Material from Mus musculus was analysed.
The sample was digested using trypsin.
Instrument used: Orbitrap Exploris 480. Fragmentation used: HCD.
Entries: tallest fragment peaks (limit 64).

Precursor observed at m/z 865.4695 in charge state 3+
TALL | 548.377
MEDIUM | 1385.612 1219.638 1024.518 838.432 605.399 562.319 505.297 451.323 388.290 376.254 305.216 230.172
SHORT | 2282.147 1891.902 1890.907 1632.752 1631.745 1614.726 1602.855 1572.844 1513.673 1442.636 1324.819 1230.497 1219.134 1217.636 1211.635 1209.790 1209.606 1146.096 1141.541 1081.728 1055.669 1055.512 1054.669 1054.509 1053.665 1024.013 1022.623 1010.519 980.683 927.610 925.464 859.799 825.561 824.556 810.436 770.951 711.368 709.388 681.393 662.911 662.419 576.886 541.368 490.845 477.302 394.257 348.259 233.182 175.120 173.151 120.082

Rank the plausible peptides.
[TMTpro]-AEGFESESEDGATK[TMTpro]PK[TMTpro]
Certainty: 99%
Not ruled out: n/a

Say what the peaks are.
451.323 is y1, 548.377 is y2, 980.683 is y3, 490.845 is y3++, 1081.728 is y4, 541.368 is y4++, 576.886 is y5++, 1209.790 is y6, 605.399 is y6++, 1324.819 is y7, 662.911 is y7++, 770.951 is y9++, 376.254 is b1, 505.297 is b2, 562.319 is b3, 709.388 is b4, 838.432 is b5, 925.464 is b6, 1054.509 is b7, 1141.541 is b8, 1385.612 is b10, 1442.636 is b11, 1513.673 is b12, 1614.726 is b13, 1024.013 is b14++, 348.259 is a1, 477.302 is a2, 681.393 is a4, 810.436 is a5, 859.799 is parent-NH3+++, 662.419 is GATK[TMTpro] internal, 120.082 is imm(F), 305.216 is cleaved tag, 1024.518 is b14++ isotope, 1055.512 is b7 isotope

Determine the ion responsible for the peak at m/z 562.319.
You are looking at b3 at m/z 562.319, which corresponds to the first 3 residues (AEG), charge 1+.

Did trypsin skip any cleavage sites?
None.